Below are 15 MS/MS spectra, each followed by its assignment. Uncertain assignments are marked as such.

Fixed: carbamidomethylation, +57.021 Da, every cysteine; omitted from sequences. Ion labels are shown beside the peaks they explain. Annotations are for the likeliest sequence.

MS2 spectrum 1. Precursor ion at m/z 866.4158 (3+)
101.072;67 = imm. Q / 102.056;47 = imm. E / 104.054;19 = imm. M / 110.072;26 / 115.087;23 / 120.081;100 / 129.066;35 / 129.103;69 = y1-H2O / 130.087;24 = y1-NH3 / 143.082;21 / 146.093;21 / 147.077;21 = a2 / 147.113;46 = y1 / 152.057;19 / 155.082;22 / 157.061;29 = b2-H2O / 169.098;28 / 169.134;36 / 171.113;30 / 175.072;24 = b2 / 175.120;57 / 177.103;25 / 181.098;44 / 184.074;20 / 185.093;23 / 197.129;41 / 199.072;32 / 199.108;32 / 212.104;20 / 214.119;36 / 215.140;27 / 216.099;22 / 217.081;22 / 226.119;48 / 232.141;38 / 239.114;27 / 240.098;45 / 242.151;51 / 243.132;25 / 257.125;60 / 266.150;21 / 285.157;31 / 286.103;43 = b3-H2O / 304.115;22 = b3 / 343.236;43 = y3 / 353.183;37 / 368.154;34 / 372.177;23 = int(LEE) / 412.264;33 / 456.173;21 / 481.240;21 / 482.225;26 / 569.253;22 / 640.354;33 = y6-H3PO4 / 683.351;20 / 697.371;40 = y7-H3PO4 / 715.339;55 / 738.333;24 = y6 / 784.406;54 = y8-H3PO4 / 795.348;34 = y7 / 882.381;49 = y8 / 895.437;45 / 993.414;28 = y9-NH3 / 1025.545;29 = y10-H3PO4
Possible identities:
1) SSESTLEELQQQLLQSGPMS(+79.97)PVK as its M+1 isotope [probable, 90%]
Monoisotopic mass: 2595.2139 Da
Share of listed intensity explained: 35%
Cleavages seen: 7 of 22
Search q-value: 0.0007
Organism: Neurospora crassa
Neutral mass: 2596.226 Da (M+1 peak)

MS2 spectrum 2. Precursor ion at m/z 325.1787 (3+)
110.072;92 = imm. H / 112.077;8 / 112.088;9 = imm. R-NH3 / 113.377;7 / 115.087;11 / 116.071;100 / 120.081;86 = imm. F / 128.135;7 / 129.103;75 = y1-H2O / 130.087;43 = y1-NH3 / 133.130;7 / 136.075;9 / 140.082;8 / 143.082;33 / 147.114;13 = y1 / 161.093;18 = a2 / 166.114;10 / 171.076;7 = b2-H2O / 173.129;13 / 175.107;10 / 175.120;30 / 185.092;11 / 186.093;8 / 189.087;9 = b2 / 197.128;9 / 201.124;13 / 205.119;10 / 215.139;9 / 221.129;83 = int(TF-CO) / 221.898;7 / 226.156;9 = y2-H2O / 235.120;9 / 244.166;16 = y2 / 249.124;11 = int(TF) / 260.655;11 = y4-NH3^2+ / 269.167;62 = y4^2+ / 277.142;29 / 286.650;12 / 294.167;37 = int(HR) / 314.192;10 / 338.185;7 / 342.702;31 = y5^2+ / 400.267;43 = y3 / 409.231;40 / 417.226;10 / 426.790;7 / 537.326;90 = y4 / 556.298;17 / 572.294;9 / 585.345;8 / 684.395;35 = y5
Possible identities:
1) STTFHRPK [confident, 99%]
Monoisotopic mass: 972.5141 Da
Share of listed intensity explained: 62%
Cleavages seen: 6 of 7
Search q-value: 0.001
Organism: Neurospora crassa
Neutral mass: 972.514 Da

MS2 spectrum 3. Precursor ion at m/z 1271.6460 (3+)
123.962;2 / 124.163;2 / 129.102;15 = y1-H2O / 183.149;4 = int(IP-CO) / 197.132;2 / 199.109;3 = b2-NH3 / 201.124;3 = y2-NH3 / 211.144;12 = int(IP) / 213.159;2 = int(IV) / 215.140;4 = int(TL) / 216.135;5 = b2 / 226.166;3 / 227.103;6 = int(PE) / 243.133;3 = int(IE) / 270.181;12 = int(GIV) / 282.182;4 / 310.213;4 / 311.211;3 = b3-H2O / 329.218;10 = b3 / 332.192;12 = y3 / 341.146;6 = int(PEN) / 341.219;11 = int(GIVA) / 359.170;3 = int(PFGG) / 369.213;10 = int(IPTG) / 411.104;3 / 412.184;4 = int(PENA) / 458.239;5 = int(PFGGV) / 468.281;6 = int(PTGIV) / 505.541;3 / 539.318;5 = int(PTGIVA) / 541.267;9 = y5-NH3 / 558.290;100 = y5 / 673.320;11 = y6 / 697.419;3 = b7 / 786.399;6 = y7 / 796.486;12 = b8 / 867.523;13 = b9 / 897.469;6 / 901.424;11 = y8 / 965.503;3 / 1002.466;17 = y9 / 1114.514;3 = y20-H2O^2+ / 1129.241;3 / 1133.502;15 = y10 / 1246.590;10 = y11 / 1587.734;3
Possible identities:
1) SKIPTGIVAPFGGVIENNADETLEILMTDLDPENAK as its M+1 isotope [possible, 50%]
2) SKIPTGIVAPFGGVIEN(+0.98)NADETLEILMTDLDPENAK [unlikely, 20%]
3) SKIPTGIVAPFGGVIENN(+0.98)ADETLEILMTDLDPENAK [unlikely, 20%]
Organism: Neurospora crassa
Neutral mass: 3811.916 Da (M+1 peak)

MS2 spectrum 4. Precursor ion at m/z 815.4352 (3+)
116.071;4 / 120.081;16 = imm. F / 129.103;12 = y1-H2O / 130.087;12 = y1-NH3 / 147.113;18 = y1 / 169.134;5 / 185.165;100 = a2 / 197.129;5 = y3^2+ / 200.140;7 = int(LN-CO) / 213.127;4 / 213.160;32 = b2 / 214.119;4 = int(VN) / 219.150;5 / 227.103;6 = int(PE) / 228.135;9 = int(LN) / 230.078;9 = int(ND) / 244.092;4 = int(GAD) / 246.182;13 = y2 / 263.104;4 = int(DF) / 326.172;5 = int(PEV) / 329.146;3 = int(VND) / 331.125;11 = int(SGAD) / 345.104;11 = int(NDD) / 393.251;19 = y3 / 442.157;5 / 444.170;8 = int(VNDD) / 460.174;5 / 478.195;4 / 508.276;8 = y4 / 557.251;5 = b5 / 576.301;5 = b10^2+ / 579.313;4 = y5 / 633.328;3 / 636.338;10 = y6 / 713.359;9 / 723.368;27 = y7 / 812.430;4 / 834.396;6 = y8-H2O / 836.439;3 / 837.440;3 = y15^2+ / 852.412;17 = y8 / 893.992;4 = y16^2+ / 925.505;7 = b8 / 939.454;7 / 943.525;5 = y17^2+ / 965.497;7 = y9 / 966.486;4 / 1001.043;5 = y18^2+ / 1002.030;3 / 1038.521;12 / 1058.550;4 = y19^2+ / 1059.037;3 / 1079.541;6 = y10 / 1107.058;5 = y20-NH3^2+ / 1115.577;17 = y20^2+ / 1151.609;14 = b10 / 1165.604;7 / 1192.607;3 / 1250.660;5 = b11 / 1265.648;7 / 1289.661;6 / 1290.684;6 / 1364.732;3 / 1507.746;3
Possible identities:
1) IVNDDVLRPEVLNLESGADFVK as its M+2 isotope [confident, 99%]
Monoisotopic mass: 2441.2802 Da
Share of listed intensity explained: 80%
Cleavages seen: 19 of 21
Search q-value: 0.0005
Organism: Neurospora crassa
Neutral mass: 2443.284 Da (M+2 peak)

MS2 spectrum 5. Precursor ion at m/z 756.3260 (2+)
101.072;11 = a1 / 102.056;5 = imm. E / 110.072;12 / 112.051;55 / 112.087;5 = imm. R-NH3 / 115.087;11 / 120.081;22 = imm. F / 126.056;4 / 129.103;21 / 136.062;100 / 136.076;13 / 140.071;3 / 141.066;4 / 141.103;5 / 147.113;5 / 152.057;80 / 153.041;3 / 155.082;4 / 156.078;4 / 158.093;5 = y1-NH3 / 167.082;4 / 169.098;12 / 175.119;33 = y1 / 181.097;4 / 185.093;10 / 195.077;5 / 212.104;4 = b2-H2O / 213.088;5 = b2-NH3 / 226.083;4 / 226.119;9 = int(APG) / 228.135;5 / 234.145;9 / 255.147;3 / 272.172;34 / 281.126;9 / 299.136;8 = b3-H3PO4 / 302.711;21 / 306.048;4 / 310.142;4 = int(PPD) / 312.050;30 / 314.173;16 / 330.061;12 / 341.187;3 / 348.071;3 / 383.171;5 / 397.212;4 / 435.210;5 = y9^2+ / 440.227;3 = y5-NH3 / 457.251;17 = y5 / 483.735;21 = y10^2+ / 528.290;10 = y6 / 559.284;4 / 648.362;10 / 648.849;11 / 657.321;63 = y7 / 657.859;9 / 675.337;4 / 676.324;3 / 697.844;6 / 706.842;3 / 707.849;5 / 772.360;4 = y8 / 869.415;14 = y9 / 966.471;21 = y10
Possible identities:
1) QTS(+79.97)FPPDEAPGGAR as its M+2 isotope [probable, 95%]
2) QT(+79.97)SFPPDEAPGGAR as its M+2 isotope [unlikely, 5%]
Monoisotopic mass: 1508.6297 Da
Share of listed intensity explained: 32%
Cleavages seen: 7 of 13
Organism: Neurospora crassa
Neutral mass: 1510.637 Da (M+2 peak)

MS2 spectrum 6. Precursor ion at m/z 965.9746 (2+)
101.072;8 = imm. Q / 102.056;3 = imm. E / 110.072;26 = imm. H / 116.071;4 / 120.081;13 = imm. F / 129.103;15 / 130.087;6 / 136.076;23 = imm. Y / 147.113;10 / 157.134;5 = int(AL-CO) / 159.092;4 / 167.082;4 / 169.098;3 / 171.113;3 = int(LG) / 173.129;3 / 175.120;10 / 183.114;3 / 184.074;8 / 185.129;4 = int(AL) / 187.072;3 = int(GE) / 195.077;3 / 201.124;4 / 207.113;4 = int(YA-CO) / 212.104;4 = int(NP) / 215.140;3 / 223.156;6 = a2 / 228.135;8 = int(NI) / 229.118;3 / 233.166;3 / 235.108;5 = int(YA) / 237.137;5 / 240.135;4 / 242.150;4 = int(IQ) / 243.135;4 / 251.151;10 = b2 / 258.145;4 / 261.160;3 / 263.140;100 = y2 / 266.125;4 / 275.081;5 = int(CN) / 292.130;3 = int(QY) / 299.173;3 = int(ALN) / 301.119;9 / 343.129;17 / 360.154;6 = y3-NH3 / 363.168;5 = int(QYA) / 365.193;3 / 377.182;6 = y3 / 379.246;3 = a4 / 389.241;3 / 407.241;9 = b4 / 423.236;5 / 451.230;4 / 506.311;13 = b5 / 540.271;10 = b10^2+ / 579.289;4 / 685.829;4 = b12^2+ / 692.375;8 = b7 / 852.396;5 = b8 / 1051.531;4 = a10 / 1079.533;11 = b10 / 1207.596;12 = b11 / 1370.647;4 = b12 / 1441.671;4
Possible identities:
1) HLGVVGECNIQYALNPF [confident, 99%]
Monoisotopic mass: 1929.9407 Da
Share of listed intensity explained: 68%
Cleavages seen: 10 of 16
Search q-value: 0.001
Organism: Neurospora crassa
Neutral mass: 1929.935 Da

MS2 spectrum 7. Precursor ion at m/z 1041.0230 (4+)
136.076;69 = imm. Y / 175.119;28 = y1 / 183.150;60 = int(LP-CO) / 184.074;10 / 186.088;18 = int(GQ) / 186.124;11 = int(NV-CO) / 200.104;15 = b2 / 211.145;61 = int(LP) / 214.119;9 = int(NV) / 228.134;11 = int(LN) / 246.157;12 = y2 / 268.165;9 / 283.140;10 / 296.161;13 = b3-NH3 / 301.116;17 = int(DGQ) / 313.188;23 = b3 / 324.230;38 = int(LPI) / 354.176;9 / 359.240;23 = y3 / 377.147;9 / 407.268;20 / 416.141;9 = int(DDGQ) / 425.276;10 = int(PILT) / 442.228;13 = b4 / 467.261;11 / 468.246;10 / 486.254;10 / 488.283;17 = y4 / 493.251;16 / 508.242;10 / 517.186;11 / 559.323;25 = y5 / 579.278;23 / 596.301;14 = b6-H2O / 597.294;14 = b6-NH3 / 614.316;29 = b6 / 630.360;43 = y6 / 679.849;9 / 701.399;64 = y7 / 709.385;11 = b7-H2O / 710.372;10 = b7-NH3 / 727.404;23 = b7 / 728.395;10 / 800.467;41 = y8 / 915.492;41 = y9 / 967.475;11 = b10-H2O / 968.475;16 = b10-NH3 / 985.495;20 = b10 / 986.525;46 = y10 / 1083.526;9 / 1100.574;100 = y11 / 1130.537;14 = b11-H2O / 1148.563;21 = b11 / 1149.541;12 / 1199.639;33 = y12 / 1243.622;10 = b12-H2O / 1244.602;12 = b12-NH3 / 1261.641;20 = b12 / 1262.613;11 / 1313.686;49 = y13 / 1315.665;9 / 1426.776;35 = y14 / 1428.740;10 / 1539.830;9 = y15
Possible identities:
1) QAIETAISNGYLPILTSMAETDDGQILNVNADVAAAELAR as its M+2 isotope [likely, 80%]
2) QAIETAISNGYLPILTSMAETDDGQ(+0.98)ILNVNADVAAAELAR as its M+1 isotope [unlikely, 20%]
Organism: Neurospora crassa
Neutral mass: 4160.063 Da (M+2 peak)

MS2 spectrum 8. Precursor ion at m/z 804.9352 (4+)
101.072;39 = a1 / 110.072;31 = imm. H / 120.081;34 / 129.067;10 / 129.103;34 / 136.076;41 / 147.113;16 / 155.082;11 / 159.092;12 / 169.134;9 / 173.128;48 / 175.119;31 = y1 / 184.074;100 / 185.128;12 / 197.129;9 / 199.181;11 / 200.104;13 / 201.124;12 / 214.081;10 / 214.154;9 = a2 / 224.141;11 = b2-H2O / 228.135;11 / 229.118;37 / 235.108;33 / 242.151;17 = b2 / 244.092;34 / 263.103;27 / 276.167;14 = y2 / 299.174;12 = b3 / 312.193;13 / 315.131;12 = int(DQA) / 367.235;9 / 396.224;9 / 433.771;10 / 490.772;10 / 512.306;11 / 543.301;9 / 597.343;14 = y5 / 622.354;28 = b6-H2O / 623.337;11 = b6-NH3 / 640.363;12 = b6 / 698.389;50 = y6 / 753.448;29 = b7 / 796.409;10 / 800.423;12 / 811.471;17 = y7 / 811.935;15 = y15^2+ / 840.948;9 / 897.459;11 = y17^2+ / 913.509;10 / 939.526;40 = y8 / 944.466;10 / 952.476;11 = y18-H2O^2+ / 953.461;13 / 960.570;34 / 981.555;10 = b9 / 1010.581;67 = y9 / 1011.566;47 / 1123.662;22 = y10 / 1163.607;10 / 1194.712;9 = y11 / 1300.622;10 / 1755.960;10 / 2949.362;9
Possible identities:
1) QLGLLDILDQALQNGPSEDAIAQITHAITR as its M+2 isotope [probable, 95%]
Monoisotopic mass: 3213.6994 Da
Share of listed intensity explained: 40%
Cleavages seen: 16 of 29
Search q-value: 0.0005
Organism: Neurospora crassa
Neutral mass: 3215.712 Da (M+2 peak)

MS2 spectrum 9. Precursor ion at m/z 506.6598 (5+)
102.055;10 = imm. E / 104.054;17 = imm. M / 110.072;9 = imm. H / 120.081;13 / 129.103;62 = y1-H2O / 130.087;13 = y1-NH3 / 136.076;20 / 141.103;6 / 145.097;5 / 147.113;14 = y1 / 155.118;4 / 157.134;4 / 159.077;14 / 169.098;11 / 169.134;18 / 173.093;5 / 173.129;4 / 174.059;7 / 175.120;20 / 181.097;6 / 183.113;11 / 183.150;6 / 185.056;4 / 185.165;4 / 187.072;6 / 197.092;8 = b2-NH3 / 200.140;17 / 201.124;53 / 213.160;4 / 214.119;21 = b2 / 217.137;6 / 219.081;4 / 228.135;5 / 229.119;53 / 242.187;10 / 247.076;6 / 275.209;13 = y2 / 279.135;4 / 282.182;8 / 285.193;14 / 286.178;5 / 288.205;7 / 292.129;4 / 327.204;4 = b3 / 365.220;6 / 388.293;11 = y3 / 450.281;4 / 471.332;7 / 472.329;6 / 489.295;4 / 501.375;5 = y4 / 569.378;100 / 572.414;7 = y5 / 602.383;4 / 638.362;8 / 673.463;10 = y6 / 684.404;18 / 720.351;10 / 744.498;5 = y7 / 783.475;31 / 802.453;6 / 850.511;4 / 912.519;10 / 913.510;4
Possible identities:
1) VNLMDASGAEHKAEDDTATAILKK as its M+1 isotope [probable, 90%]
Monoisotopic mass: 2527.2588 Da
Share of listed intensity explained: 26%
Cleavages seen: 9 of 23
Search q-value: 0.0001
Organism: Neurospora crassa
Neutral mass: 2528.263 Da (M+1 peak)

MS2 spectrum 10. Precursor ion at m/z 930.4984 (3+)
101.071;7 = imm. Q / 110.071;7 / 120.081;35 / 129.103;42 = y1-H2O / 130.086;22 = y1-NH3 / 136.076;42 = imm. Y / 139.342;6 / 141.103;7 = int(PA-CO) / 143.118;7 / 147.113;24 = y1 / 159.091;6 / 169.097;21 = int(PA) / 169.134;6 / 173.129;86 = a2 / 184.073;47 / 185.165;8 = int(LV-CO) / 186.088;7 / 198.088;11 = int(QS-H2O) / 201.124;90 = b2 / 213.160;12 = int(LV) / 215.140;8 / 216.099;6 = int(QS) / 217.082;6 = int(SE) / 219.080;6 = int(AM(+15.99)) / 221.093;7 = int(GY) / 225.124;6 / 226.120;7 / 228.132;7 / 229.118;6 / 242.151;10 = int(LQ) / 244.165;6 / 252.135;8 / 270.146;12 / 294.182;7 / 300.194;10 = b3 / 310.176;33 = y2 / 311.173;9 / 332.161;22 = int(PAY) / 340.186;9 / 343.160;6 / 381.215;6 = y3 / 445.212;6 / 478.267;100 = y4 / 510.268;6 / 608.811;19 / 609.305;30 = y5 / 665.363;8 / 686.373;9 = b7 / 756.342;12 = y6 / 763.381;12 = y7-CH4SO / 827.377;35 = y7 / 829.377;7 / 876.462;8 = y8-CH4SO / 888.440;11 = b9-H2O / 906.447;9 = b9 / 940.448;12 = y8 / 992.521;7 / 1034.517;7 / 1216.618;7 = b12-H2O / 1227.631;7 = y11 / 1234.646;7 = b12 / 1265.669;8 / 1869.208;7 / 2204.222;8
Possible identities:
1) TVVGSELGYLQSLVLSSLLAM(+15.99)MPAYK as its M+3 isotope [confident, 98%]
Monoisotopic mass: 2785.4646 Da
Share of listed intensity explained: 72%
Cleavages seen: 14 of 25
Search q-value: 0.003
Organism: Neurospora crassa
Neutral mass: 2788.473 Da (M+3 peak)

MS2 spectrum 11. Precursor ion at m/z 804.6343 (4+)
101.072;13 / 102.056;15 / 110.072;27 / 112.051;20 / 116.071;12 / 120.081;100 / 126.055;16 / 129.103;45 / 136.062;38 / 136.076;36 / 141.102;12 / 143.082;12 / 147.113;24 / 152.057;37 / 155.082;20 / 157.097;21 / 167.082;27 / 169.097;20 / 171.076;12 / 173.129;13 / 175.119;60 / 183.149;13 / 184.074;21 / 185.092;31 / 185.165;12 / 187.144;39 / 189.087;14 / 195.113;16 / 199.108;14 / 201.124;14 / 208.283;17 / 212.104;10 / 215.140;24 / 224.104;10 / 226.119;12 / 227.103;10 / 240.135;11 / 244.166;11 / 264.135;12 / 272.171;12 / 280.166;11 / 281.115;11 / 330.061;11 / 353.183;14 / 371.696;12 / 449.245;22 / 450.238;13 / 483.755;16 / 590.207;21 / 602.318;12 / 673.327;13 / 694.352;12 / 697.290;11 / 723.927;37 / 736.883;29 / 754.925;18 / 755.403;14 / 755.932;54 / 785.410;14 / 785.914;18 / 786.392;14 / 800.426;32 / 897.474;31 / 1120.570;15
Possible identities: none found
Neutral mass: 3214.508 Da

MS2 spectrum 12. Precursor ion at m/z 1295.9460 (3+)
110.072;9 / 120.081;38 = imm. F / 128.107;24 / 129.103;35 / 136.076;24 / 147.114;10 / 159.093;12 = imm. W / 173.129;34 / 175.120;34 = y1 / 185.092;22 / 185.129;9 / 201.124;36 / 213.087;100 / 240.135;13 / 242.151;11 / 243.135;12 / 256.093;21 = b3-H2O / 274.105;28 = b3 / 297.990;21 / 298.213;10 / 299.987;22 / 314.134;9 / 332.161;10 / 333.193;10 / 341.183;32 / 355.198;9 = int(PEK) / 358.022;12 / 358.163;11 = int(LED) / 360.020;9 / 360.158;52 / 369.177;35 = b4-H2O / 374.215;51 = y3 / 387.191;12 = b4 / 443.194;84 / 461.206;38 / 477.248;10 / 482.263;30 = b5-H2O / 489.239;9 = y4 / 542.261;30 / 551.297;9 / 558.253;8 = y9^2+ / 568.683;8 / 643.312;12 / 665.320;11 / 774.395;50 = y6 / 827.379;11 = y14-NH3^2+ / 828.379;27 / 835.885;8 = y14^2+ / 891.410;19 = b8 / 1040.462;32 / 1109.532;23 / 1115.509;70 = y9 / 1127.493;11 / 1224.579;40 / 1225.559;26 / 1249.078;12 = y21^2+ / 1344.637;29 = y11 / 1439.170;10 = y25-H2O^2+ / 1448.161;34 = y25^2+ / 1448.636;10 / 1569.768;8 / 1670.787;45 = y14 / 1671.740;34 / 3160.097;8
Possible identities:
1) EGSLLEDFVPSVN(+0.98)PEKEIDDPNDTKPEDWVDQAR as its M+1 isotope [possible, 60%]
2) EGSLLEDFVPSVNPEKEIDDPNDTKPEDWVDQAR as its M+2 isotope [unlikely, 30%]
Organism: Neurospora crassa
Neutral mass: 3884.816 Da (M+1 peak)

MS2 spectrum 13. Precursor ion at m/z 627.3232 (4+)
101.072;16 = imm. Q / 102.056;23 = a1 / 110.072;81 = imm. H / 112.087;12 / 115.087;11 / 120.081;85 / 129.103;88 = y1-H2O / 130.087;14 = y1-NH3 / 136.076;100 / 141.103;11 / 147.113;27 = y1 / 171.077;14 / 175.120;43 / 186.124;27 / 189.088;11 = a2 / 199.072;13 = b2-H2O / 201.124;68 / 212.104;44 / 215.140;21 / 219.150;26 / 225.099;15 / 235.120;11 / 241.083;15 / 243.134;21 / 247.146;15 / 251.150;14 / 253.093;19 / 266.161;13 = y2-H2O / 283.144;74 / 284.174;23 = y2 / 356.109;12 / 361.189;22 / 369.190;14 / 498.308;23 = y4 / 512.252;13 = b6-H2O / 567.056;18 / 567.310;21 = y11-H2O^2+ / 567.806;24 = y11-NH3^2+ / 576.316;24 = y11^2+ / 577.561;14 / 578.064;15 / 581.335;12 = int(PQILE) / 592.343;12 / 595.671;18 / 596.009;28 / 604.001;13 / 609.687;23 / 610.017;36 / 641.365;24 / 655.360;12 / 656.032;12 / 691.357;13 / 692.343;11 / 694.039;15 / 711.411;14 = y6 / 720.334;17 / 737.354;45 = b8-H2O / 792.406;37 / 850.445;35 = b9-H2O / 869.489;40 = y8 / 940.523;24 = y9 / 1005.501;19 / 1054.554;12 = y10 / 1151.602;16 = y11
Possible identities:
1) ESAGKGPQILEEDPNAGTNVTLHK as its M+1 isotope [probable, 90%]
Monoisotopic mass: 2504.2507 Da
Share of listed intensity explained: 37%
Cleavages seen: 8 of 23
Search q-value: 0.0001
Organism: Neurospora crassa
Neutral mass: 2505.264 Da (M+1 peak)

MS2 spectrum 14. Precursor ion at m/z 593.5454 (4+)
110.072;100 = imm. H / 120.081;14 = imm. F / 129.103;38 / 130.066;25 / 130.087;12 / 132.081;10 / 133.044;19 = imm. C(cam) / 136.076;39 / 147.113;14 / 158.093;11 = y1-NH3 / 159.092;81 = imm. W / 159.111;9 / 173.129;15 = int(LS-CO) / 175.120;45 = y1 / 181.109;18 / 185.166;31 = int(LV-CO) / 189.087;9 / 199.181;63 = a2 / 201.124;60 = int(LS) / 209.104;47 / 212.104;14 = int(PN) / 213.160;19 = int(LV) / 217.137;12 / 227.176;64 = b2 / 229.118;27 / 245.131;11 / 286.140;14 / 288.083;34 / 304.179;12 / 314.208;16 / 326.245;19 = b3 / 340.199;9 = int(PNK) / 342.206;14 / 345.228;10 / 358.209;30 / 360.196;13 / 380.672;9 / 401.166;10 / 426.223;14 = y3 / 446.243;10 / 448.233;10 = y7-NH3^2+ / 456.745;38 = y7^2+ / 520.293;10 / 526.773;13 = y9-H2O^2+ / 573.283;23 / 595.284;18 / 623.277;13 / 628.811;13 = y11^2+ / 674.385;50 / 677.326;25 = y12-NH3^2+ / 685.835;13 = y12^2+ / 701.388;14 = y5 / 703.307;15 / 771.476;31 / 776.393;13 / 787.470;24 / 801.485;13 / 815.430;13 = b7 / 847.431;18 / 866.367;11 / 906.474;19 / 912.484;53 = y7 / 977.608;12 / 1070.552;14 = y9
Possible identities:
1) ILVLSECWNADGTPNKFNHR [confident, 99%]
Monoisotopic mass: 2370.1539 Da
Share of listed intensity explained: 52%
Cleavages seen: 10 of 19
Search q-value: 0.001
Organism: Neurospora crassa
Neutral mass: 2370.152 Da

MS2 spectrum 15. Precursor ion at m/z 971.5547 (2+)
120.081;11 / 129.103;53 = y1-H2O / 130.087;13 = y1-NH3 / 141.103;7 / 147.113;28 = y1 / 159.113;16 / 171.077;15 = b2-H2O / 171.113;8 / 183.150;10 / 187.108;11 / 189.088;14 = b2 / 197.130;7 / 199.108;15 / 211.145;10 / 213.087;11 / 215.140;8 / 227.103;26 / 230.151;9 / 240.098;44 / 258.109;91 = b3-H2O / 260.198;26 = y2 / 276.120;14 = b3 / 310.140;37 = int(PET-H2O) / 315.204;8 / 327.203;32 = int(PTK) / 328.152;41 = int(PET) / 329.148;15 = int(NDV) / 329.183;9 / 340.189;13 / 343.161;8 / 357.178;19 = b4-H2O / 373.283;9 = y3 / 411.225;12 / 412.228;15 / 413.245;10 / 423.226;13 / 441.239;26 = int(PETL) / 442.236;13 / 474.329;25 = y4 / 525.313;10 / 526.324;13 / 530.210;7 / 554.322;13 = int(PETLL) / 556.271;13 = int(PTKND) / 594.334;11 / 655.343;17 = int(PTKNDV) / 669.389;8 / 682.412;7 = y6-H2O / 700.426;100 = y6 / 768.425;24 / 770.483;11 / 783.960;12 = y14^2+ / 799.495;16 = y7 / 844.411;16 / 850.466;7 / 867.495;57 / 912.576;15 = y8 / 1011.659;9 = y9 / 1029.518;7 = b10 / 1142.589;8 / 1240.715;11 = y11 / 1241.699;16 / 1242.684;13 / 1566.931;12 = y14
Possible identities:
1) STSVPTKNDVLVPETLLK as its M+1 isotope [confident, 99%]
Monoisotopic mass: 1940.0830 Da
Share of listed intensity explained: 58%
Cleavages seen: 12 of 17
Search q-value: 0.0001
Organism: Neurospora crassa
Neutral mass: 1941.095 Da (M+1 peak)

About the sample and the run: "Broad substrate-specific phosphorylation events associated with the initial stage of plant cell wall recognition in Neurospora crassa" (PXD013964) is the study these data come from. Biological source: Neurospora crassa. Digestion protease: trypsin. The data come from Q Exactive.